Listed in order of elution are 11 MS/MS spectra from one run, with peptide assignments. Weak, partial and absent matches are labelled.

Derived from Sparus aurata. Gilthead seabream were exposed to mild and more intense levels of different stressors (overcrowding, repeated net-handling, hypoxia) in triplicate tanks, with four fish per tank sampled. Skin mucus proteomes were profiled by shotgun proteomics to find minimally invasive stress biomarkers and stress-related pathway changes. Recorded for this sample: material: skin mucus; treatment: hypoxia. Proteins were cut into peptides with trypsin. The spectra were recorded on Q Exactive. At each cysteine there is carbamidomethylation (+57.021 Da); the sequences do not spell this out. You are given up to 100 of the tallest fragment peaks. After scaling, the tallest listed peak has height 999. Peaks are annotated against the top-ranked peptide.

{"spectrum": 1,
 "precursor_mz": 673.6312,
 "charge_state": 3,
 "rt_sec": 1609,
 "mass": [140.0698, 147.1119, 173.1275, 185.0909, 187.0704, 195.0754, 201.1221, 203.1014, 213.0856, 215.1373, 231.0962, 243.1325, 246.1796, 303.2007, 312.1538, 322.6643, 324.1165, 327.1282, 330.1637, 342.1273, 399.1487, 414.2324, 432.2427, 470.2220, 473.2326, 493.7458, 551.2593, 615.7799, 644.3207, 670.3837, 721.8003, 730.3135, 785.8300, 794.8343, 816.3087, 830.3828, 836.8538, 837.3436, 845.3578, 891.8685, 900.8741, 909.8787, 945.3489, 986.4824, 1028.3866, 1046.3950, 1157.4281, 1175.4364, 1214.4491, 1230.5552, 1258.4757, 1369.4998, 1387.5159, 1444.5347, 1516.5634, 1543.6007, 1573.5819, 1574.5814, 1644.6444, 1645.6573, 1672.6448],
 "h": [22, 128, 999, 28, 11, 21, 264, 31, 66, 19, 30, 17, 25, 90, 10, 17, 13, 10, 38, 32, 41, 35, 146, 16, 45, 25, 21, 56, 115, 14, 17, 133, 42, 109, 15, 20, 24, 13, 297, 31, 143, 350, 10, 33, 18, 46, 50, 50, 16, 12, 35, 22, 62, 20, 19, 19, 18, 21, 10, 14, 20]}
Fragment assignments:
y1+ +K: 147.1119
y2+ +V: 246.1796
y3+ +G: 303.2007
y4+ +E: 432.2427
y6+ +PD: 644.3207
y6++: 322.6643
y8+ +GE: 830.3828
y9+ +R: 986.4824
y9++: 493.7458
y10++ +D: 551.2593
y11+ +E: 1230.5552
y11++: 615.7799
y13++ +ND: 730.3135
y14++ +E: 794.8343
y15++ +T: 845.3578
y16++ +E: 909.8787
b2+ +SL: 201.1221
b3+ +E: 330.1637
y4-H2O+: 414.2324
y13-NH3++: 721.8003
y14-H2O++: 785.8300
y16-H2O++: 900.8741
b3-H2O+: 312.1538
a2+: 173.1275
int(PD-CO): 185.0909
int(GE): 187.0704
int(ET-CO): 203.1014
int(PD): 213.0856
int(LE-CO): 215.1373
int(ET): 231.0962
int(LE): 243.1325
int(EPD-H2O): 324.1165
int(EPD): 342.1273
int(GEPD): 399.1487
Top hit: SLETENDEDRGEPDEGVK, probability 99%

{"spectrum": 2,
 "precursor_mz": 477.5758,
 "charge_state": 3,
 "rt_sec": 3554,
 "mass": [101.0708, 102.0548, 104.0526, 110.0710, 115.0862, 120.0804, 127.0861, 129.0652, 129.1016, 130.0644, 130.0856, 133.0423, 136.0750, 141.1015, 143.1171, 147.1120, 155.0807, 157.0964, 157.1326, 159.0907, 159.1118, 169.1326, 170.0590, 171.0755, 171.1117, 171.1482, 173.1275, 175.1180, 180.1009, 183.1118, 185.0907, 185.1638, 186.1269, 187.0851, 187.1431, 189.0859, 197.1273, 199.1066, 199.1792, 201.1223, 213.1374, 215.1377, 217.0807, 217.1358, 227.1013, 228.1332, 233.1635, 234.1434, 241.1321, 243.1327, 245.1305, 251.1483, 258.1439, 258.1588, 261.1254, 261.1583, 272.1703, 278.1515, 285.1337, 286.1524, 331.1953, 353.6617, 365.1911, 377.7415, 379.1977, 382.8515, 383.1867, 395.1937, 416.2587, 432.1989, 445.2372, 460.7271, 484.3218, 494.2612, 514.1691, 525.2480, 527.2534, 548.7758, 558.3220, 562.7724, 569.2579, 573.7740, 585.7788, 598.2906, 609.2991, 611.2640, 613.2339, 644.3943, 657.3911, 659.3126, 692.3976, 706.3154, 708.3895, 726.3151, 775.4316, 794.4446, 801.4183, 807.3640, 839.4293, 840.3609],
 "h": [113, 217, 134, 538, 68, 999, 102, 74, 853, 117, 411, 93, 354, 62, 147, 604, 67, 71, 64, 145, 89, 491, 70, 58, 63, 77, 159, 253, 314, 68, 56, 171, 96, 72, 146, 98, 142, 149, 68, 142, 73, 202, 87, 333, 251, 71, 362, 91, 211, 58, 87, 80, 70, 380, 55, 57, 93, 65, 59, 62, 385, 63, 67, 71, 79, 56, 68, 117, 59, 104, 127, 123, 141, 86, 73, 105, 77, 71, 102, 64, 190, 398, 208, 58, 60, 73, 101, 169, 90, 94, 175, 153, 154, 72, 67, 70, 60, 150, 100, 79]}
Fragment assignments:
y1+ +K: 147.1120
y2+ +S: 234.1434
y3+ +P: 331.1953
y4+ +N: 445.2372
y5+ +I: 558.3220
y6+ +V: 657.3911
y7+ +H: 794.4446
y10++ +SEC: 585.7788
y11++ +F: 659.3126
b2+ +LF: 261.1583
y1-H2O+: 129.1016
y1-NH3+: 130.0856
y3-H2O++: 157.0964
a2+: 233.1635
int(SECH): 514.1691
imm. E: 102.0548
imm. H: 110.0710
imm. F: 120.0804
imm. C(cam): 133.0423
Top hit: LFSECHVINPSK, probability 99%

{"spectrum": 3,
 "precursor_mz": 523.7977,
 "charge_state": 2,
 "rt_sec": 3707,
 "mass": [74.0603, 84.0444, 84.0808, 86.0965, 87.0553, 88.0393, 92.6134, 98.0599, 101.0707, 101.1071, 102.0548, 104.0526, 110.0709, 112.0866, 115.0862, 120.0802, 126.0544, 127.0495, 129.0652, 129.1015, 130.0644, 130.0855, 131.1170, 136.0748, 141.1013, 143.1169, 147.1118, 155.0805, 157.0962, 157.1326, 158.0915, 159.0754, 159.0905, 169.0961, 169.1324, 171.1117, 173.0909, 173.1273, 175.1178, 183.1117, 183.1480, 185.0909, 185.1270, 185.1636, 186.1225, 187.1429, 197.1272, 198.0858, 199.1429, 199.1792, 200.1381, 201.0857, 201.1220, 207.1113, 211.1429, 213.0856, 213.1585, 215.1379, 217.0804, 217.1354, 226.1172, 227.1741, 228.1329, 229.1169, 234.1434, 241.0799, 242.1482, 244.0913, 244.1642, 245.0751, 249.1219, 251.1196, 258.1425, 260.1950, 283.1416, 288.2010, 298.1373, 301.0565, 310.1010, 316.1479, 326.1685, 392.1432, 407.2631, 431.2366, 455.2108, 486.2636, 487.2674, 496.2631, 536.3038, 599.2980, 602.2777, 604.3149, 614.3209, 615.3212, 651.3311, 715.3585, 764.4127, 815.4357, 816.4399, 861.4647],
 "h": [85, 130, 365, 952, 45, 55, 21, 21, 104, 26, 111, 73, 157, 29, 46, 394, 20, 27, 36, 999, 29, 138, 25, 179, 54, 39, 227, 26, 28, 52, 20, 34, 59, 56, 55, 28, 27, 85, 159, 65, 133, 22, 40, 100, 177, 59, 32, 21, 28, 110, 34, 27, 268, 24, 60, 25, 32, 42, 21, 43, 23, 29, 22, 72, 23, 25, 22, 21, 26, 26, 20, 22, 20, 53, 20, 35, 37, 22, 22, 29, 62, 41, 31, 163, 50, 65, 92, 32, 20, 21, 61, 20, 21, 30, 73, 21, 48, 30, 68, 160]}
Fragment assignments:
y1+ +K: 147.1118
y2+ +L: 260.1950
y3+ +F: 407.2631
y4+ +E: 536.3038
y5+ +D: 651.3311
y5++: 326.1685
y6+ +I: 764.4127
y7+ +P: 861.4647
y7++: 431.2366
b2+ +GK: 186.1225
y1-H2O+: 129.1015
y1-NH3+: 130.0855
b2-NH3+: 169.0961
int(DEF): 392.1432
int(PIDE): 455.2108
int(PIDEF): 602.2777
int(PIDEFL): 715.3585
imm. E-H2O: 84.0444
imm. K-NH3: 84.0808
imm. L/I: 86.0965
imm. D: 88.0393
imm. K: 101.1071
imm. E: 102.0548
imm. F: 120.0802
Top hit: GKPIDEFLK, probability 99%

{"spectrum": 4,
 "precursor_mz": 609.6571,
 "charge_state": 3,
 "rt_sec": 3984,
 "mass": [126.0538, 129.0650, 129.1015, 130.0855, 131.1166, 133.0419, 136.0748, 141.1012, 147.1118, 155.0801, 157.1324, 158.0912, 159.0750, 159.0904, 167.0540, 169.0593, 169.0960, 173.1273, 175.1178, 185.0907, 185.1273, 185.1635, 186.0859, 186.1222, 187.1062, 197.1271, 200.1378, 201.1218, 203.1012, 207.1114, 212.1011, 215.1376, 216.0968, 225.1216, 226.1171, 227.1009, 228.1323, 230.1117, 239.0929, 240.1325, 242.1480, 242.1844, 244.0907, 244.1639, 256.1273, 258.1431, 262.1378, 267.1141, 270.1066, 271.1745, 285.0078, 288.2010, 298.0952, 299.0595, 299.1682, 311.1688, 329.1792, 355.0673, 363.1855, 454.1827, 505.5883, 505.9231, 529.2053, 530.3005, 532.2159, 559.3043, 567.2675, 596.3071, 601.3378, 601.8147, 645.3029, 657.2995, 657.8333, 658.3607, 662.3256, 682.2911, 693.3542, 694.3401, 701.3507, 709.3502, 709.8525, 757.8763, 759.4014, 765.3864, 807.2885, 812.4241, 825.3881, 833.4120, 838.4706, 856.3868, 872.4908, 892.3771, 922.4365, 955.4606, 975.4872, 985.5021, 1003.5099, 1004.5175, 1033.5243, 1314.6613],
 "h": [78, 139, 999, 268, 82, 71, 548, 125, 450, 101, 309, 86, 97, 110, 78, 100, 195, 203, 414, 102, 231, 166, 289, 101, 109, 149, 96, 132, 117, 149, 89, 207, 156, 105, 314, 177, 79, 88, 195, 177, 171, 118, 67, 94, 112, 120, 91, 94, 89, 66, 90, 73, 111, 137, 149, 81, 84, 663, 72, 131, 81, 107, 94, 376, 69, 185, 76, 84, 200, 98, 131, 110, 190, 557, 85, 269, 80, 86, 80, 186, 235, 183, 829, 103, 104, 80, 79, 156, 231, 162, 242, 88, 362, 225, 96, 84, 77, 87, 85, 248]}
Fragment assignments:
y1+ +K: 147.1118
y7+: 812.4241
y8+ +Y: 975.4872
y11+ +PEI: 1314.6613
y11++: 657.8333
y12++ +A: 693.3542
b2+ +LA: 185.1273
b3+ +G: 242.1480
b4+ +S: 329.1792
y1-H2O+: 129.1015
y1-NH3+: 130.0855
b4-H2O+: 311.1688
b12-H2O++: 596.3071
a2+: 157.1324
imm. Y: 136.0748
Top hit: LAGSIAPEIYGHEDVKK, probability 99%

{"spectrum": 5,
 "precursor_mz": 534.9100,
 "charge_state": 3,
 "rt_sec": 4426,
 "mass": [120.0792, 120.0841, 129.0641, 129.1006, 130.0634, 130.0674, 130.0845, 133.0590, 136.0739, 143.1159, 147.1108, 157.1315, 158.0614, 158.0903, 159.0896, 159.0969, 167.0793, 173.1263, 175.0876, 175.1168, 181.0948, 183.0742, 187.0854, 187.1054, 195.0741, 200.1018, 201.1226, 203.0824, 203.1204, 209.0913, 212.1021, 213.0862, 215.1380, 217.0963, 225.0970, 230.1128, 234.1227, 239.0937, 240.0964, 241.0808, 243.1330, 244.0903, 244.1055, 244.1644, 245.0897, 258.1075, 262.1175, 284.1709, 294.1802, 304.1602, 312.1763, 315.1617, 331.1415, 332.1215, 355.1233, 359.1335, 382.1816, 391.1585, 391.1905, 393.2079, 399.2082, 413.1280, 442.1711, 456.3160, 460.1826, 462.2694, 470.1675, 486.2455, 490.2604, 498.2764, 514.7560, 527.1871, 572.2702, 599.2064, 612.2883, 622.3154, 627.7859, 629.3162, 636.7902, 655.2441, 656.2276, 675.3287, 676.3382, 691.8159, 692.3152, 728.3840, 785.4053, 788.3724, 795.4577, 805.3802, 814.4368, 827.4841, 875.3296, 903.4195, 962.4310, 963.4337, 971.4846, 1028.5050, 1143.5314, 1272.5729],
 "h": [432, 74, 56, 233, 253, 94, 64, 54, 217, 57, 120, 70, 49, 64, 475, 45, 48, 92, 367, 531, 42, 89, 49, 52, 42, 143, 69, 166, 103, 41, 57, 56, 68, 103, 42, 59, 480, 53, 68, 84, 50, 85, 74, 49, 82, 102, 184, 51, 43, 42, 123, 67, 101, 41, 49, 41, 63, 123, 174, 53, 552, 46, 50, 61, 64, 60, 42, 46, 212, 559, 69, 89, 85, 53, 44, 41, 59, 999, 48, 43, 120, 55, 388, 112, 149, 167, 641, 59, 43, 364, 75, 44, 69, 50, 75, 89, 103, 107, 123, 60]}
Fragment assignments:
y1+ +K: 147.1108
y7++: 393.2079
y9+ +GE: 971.4846
y9++: 486.2455
y10+ +G: 1028.5050
y10++: 514.7560
y1-NH3+: 130.0845
b4-H2O+: 470.1675
Top hit: (ac)-MDQASGGEDPNKPSK, probability 75% / another sequence or form, probability 25%

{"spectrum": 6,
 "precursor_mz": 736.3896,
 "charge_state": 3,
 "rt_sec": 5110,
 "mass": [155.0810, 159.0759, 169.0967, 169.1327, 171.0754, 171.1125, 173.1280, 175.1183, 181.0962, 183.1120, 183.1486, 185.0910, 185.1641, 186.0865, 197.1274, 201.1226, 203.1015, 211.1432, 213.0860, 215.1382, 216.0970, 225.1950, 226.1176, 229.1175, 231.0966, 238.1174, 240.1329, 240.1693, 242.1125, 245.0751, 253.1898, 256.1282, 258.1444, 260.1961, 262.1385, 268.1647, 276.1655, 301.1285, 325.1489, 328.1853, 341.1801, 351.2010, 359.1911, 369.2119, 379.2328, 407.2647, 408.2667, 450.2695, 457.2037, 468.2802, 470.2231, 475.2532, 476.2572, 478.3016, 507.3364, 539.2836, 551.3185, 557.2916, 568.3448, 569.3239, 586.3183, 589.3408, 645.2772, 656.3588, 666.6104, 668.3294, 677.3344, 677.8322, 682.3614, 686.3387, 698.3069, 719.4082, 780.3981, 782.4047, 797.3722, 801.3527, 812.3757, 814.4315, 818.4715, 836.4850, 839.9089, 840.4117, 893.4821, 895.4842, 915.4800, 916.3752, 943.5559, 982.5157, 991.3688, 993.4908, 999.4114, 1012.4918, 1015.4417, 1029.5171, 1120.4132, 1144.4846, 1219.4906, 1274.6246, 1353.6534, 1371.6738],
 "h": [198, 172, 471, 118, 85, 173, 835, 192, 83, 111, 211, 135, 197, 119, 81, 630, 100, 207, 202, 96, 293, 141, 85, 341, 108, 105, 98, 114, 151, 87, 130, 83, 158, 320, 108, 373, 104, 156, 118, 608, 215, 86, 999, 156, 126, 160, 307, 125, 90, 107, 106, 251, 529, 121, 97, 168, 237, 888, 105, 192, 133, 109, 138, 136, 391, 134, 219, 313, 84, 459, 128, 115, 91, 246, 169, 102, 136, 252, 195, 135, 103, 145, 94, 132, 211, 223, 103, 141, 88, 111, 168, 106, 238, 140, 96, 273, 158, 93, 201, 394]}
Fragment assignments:
y2+ +DK: 262.1385
y5+ +PTP: 557.2916
y6+ +V: 656.3588
y8+ +GT: 814.4315
y9+ +T: 915.4800
y10+ +N: 1029.5171
y13+ +GST: 1274.6246
y14+ +P: 1371.6738
y14++: 686.3387
b2+ +TV: 201.1226
b3+ +G: 258.1444
b4+ +T: 359.1911
b6+ +PI: 569.3239
b9+ +PAV: 836.4850
y5-H2O+: 539.2836
y10-NH3+: 1012.4918
y14-H2O+: 1353.6534
y14-H2O++: 677.3344
y14-NH3++: 677.8322
b2-H2O+: 183.1120
b3-H2O+: 240.1329
b4-H2O+: 341.1801
b6-H2O+: 551.3185
b8-H2O+: 719.4082
b9-H2O+: 818.4715
a2+: 173.1280
int(GTP-H2O): 238.1174
int(PGS): 242.1125
int(GTP): 256.1282
int(PAV): 268.1647
int(GTPI): 369.2119
int(PIPA): 379.2328
int(PGSTN): 457.2037
int(PIPAV): 478.3016
Top hit: TVGTPIPAVPGSTNTGTVPTPDK, probability 99%

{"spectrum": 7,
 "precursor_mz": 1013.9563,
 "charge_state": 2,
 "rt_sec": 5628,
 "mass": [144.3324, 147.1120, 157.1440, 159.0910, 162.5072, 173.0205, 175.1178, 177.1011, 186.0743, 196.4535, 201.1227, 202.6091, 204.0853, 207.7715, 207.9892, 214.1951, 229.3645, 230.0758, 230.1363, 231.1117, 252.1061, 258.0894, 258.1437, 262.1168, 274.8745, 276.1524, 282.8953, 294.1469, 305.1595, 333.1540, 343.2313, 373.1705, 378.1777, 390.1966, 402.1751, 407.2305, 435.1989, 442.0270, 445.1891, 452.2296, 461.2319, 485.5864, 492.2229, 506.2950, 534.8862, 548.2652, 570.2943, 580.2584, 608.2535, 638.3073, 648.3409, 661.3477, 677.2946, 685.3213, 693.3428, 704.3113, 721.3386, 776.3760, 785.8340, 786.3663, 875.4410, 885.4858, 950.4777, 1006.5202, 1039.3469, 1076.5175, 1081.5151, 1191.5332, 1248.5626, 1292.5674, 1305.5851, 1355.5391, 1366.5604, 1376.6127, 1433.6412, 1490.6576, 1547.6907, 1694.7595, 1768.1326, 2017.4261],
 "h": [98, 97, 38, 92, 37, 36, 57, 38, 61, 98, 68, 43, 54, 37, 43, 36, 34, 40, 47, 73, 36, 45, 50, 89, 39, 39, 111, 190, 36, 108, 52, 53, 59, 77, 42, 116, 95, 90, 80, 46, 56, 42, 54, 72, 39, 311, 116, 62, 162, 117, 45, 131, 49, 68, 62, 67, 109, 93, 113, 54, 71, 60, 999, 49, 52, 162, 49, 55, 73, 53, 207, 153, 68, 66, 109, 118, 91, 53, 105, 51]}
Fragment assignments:
y1+ +K: 147.1120
y6+: 648.3409
y14+: 1547.6907
y15+ +F: 1694.7595
b2+ +NF: 262.1168
b3+ +A: 333.1540
a3+: 305.1595
Top hit: NFAFVHMSNSDEAMDAIK, probability 90%

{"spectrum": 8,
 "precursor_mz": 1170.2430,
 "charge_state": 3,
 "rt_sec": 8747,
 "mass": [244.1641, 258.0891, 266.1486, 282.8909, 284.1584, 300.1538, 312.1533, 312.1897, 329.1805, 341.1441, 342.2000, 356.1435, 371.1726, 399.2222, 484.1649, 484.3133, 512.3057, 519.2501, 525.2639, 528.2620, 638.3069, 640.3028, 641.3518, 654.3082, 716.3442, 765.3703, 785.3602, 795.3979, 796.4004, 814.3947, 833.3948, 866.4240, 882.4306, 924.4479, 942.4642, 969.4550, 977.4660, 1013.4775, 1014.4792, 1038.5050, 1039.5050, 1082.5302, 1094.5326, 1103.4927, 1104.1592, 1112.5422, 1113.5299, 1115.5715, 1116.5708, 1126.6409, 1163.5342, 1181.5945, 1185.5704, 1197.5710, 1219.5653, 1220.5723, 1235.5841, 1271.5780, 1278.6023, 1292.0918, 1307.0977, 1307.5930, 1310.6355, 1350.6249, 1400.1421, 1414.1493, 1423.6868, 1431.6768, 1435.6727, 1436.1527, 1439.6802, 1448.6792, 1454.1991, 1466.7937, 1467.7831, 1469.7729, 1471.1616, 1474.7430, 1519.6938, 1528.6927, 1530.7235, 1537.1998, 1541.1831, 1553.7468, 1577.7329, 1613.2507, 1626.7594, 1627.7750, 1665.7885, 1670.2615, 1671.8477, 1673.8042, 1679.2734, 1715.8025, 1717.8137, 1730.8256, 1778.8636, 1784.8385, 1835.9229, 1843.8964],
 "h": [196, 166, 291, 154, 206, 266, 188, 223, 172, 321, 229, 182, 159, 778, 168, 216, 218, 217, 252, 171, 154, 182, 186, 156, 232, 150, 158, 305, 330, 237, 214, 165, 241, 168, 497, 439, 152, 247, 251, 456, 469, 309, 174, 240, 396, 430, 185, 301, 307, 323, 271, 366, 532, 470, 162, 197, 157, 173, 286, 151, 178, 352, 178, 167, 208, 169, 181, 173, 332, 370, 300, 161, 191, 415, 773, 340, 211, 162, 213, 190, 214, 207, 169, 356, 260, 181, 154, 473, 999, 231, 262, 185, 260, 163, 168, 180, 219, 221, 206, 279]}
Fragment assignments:
y4+: 519.2501
y6+ +YI: 795.3979
y7+ +S: 882.4306
y8+ +S: 969.4550
y9+ +I: 1082.5302
y10+ +D: 1197.5710
y11+ +I: 1310.6355
y12+ +E: 1439.6802
y14+ +PE: 1665.7885
y14++: 833.3948
y15+ +L: 1778.8636
y18++ +VAE: 1039.5050
b3+ +TLN: 329.1805
b8+: 942.4642
b12+: 1431.6768
b12++: 716.3442
b13+ +V: 1530.7235
b15+ +AE: 1730.8256
b16+ +L: 1843.8964
b3-NH3+: 312.1533
b5-H2O+: 525.2639
b6-NH3+: 654.3082
b8-H2O+: 924.4479
int(VAE): 300.1538
int(IDI): 342.2000
int(PEE): 356.1435
Top hit: TLNDVQDRFEVNVAELPEEIDISSYIEQSR, probability 90%

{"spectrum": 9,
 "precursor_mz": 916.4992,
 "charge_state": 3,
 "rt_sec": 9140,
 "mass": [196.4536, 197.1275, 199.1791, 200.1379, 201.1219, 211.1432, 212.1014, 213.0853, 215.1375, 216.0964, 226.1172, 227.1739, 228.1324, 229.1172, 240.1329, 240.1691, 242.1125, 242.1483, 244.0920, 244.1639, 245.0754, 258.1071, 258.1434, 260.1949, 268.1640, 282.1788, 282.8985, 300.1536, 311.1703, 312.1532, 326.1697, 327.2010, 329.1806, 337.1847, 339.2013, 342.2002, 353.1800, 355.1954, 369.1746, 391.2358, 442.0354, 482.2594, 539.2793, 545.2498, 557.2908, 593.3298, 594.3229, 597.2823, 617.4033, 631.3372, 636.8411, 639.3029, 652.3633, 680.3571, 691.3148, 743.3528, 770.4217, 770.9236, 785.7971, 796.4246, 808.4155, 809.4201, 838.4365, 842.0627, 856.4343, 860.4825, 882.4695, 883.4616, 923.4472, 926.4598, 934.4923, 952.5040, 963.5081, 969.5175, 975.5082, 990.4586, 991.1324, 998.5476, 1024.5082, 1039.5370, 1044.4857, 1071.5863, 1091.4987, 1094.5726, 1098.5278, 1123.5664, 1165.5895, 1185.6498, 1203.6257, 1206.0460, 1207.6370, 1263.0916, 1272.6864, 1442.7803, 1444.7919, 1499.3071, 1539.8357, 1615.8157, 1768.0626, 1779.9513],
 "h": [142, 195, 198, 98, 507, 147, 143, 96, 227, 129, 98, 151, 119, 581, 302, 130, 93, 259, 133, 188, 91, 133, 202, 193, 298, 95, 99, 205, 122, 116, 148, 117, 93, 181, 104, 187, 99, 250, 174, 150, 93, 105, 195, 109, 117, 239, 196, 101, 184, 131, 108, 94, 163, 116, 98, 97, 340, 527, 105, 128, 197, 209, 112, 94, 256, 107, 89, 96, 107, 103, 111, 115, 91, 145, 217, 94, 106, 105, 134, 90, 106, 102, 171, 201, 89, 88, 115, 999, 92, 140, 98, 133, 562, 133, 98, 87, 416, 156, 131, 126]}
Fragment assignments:
y2+ +LK: 260.1949
y3+ +M: 391.2358
y5+ +LL: 617.4033
y7+ +QD: 860.4825
y8+ +D: 975.5082
y10+ +PL: 1185.6498
y10++: 593.3298
y11+ +S: 1272.6864
y11++: 636.8411
y13+ +GL: 1442.7803
y14+ +P: 1539.8357
y14++: 770.4217
b2+ +DL: 229.1172
b3+ +I: 342.2002
b5+ +QS: 557.2908
b8+ +IEG: 856.4343
b9+ +L: 969.5175
b5-H2O+: 539.2793
b6-H2O+: 652.3633
b8-H2O+: 838.4365
b9-NH3+: 952.5040
a2+: 201.1219
int(APG): 226.1172
int(PAA): 240.1329
int(GLS): 258.1434
int(GLP): 268.1640
int(LPA): 282.1788
int(IEG): 300.1536
int(IQS-H2O): 311.1703
int(PLD): 326.1697
int(IQS): 329.1806
int(PAAP): 337.1847
int(GLPA): 339.2013
int(PGLS): 355.1954
y14++ 13C: 770.9236
Top hit: DLIQSIEGLPAAPGLSPLDQDLLMLK, probability 99%

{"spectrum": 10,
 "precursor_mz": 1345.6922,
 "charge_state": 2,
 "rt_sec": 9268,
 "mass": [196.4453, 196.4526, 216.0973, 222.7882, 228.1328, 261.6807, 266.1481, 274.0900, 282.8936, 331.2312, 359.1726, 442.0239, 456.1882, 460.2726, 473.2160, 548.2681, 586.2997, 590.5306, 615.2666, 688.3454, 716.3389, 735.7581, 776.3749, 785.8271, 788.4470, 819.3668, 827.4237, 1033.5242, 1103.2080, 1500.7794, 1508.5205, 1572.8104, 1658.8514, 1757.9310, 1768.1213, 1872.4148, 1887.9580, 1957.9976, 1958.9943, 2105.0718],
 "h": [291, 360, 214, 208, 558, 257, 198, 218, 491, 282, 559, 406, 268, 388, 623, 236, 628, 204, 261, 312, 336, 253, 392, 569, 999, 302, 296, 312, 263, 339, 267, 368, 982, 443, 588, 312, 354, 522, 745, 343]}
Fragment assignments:
y3+ +IAK: 331.2312
y4+ +E: 460.2726
y7+ +SQL: 788.4470
y13+: 1500.7794
y15+ +SA: 1658.8514
y16+ +V: 1757.9310
y18+ +AE: 1957.9976
y19+ +F: 2105.0718
b2+ +NL: 228.1328
b3+ +M: 359.1726
b4+ +N: 473.2160
b5+ +L: 586.2997
b4-NH3+: 456.1882
b6-NH3+: 716.3389
int(SQ): 216.0973
y18+ 13C: 1958.9943
Top hit: NLMNLFAEVSAENDQLLSQLEIAK, probability 90%

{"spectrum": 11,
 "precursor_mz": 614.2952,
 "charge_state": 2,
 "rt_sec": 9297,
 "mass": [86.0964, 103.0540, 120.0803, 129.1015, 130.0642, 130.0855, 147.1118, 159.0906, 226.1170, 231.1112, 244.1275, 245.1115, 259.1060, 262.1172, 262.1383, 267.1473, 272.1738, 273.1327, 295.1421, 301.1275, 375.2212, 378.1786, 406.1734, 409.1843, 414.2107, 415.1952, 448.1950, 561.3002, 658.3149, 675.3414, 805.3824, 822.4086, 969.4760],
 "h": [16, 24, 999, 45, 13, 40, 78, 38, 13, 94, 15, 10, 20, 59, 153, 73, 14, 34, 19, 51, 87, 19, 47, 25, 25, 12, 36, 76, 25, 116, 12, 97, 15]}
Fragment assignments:
y1+ +K: 147.1118
y2+ +D: 262.1383
y3+ +L: 375.2212
y4+ +W: 561.3002
y5+ +N: 675.3414
y6+ +F: 822.4086
y7+ +F: 969.4760
b2+ +(pyro)-QF: 259.1060
b3+ +F: 406.1734
y1-H2O+: 129.1015
y1-NH3+: 130.0855
y2-H2O+: 244.1275
y2-NH3+: 245.1115
y5-NH3+: 658.3149
y6-NH3+: 805.3824
a2+: 231.1112
a3+: 378.1786
int(FN): 262.1172
int(FF-CO): 267.1473
int(NW-CO): 273.1327
int(FF): 295.1421
int(NW): 301.1275
int(FFN): 409.1843
int(NWL): 414.2107
int(WLD): 415.1952
int(FNW): 448.1950
imm. L/I: 86.0964
imm. F: 120.0803
imm. W: 159.0906
Top hit: (pyro)-QFFFNWLDK, probability 99%